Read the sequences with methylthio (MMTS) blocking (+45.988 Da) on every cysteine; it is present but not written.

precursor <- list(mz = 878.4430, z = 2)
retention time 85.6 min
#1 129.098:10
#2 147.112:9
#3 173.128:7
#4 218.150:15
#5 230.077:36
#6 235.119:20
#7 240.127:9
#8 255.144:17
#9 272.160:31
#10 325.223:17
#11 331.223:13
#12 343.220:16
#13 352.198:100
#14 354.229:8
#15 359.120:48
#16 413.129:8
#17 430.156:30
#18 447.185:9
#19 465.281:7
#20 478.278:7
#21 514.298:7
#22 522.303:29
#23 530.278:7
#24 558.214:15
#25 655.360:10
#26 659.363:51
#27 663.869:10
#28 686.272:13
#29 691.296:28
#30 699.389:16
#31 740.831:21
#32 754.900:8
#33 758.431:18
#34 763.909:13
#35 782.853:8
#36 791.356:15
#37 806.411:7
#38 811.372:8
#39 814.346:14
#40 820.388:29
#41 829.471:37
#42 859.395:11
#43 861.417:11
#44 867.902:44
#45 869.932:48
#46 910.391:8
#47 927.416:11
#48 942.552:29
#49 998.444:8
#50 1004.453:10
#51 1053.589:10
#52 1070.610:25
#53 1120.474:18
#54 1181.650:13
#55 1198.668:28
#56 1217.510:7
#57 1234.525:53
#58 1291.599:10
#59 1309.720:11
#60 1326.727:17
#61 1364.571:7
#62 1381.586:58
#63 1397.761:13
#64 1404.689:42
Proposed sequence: NDEAQQQLAVHGLPHV
Confidence in the match: 0.99
Mods: none
Molecular formula: C75H118N24O25
Calculated mass: 1754.8700 Da
Precursor error: +0.8 ppm
Bond coverage: 13 of 15
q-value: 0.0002
From protein: GLOBIN domain-containing protein (HPBE_LOCUS7986, A0A183FL83)
Protein positions: 133-148
Protein's organism: Heligmosomoides polygyrus
Termini: one end was not made by the enzyme
Fragment assignments: 255.144 -> y2, 352.198 -> y3, 465.281 -> y4, 522.303 -> y5, 659.363 -> y6, 758.431 -> y7, 829.471 -> y8, 942.552 -> y9, 1070.610 -> y10, 1198.668 -> y11, 1326.727 -> y12, 663.869 -> y12^2, 1397.761 -> y13, 699.389 -> y13^2, 763.909 -> y14^2, 230.077 -> b2, 359.120 -> b3, 430.156 -> b4, 558.214 -> b5, 686.272 -> b6, 927.416 -> b8, 998.444 -> b9, 1291.599 -> b12, 1404.689 -> b13, 1053.589 -> y10-NH3, 1181.650 -> y11-NH3, 655.360 -> y12-NH3^2, 754.900 -> y14-H2O^2, 413.129 -> b4-NH3, 910.391 -> b8-NH3, 869.932 -> prec-NH3^2, 235.119 -> internal PH

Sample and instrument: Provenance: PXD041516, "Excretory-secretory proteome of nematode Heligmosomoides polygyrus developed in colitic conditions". Organism of origin: Heligmosomoides polygyrus bakeri. The peptides result from digestion with trypsin. Analysis was carried out on LTQ Orbitrap Elite.